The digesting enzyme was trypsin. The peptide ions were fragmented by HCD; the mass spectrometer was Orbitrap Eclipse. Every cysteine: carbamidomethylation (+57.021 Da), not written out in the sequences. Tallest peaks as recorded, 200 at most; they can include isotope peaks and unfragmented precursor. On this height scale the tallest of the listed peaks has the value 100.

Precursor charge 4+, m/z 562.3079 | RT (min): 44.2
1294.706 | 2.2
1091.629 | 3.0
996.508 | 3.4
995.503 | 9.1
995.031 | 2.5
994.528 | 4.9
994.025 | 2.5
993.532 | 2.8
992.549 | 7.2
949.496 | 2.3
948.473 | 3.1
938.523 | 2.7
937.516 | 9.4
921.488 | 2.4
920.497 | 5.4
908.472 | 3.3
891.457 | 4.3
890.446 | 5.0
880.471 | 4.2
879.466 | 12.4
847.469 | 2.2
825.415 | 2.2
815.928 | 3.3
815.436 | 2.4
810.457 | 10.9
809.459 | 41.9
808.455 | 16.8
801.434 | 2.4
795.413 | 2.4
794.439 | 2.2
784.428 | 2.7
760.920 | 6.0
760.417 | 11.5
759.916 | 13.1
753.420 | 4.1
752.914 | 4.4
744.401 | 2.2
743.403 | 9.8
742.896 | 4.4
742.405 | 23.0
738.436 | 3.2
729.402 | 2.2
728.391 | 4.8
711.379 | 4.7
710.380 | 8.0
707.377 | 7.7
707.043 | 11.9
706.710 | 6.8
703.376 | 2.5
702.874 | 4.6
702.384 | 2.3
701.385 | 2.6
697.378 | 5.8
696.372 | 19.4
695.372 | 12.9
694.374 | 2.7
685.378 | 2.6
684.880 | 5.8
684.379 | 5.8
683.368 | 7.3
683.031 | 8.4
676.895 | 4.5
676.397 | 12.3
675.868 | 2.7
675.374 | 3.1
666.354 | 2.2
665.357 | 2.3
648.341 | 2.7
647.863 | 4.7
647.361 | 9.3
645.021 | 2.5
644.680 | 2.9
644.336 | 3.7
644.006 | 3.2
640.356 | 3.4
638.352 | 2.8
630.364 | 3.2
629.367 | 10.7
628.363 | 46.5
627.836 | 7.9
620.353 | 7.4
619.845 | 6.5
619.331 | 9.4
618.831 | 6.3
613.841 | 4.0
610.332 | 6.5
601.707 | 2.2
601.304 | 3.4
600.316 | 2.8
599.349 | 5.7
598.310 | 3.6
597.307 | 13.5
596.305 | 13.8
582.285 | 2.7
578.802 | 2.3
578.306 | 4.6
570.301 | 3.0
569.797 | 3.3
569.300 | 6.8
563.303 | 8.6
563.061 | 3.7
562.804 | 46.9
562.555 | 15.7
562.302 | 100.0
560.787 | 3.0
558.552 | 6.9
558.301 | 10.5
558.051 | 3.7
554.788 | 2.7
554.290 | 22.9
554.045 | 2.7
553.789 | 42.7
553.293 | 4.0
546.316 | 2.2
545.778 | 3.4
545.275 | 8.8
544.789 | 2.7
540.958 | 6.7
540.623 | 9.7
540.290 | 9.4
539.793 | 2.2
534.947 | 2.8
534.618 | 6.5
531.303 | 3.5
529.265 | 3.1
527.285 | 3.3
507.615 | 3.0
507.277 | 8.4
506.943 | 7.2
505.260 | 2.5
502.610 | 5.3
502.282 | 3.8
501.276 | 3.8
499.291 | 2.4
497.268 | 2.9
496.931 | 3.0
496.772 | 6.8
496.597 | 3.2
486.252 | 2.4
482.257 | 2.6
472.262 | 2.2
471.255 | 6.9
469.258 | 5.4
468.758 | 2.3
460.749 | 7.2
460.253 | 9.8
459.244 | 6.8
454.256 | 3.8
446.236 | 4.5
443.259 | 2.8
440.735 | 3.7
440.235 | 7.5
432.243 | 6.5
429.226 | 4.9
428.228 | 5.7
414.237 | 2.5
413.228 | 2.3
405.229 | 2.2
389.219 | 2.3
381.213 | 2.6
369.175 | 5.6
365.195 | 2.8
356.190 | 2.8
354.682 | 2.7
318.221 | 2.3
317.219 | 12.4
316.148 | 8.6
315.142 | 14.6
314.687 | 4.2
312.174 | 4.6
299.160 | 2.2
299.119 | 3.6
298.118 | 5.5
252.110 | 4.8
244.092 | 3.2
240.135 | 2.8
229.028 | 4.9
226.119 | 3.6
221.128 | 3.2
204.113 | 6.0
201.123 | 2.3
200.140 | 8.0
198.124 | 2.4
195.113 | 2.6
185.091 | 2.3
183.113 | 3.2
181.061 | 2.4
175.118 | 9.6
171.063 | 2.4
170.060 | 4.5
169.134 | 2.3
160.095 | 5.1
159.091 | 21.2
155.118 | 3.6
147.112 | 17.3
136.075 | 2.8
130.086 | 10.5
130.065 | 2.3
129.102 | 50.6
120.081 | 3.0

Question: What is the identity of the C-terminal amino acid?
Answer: Lysine [K].

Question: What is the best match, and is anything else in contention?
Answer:
  KADGVKEPQTTVIHNPVDGIK [very strong, 99%]

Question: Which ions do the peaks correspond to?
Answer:
129.102 → y1-H2O
130.086 → y1-NH3
147.112 → y1
183.113 → b2-NH3
200.140 → b2
244.092 → ADG internal
314.687 → y6++
317.219 → y3
318.221 → y3 isotope
356.190 → b7-NH3++
365.195 → IHN internal
369.175 → PVDG internal
413.228 → b8++
414.237 → y4-H2O
432.243 → y4
440.235 → y8++
440.735 → y8++ isotope
443.259 → a5
471.255 → b5
472.262 → b5 isotope
482.257 → PVDGI internal
496.772 → y9++
506.943 → y14+++
507.277 → y14+++ isotope
507.615 → y14+++ 2nd isotope
540.290 → b15+++
540.623 → b15+++ isotope
540.958 → b15+++ 2nd isotope
546.316 → y10++
558.051 → prec-NH3++++
569.300 → b11-H2O++
569.797 → b11-H2O++ isotope
570.301 → b11-H2O++ 2nd isotope
578.306 → b11++
578.802 → b11++ isotope
599.349 → b6
618.831 → b12-H2O++
619.331 → b12-NH3++
627.836 → b12++
628.363 → y6
629.367 → y6 isotope
638.352 → y12-H2O++
644.006 → b18+++
644.336 → b18+++ isotope
644.680 → y18+++
647.361 → y12++
647.863 → y12++ isotope
675.374 → b13-H2O++
683.031 → y19+++
683.368 → y19+++ isotope
684.379 → b13++
684.880 → b13++ isotope
685.378 → b13++ 2nd isotope
702.874 → y13-NH3++
703.376 → y13-NH3++ isotope
706.710 → y20+++
707.043 → y20+++ isotope
707.377 → y20+++ 2nd isotope
710.380 → b7-H2O
711.379 → b7-H2O isotope
728.391 → b7
742.405 → y7
743.403 → y7 isotope
744.401 → y7 2nd isotope
752.914 → b14++
753.420 → b14++ isotope
759.916 → y14++
760.417 → y14++ isotope
760.920 → y14++ 2nd isotope
815.436 → y15-H2O++
815.928 → y15-NH3++
879.466 → y8
880.471 → y8 isotope
992.549 → y9
1091.629 → y10
Likely interfering peptide: WQIVHFHR (2+, m/z 561.80): y1 175.118, y2 312.174, b2 315.142, b3 428.228, y3 459.244, y4 596.305, y5 695.372, y6 808.455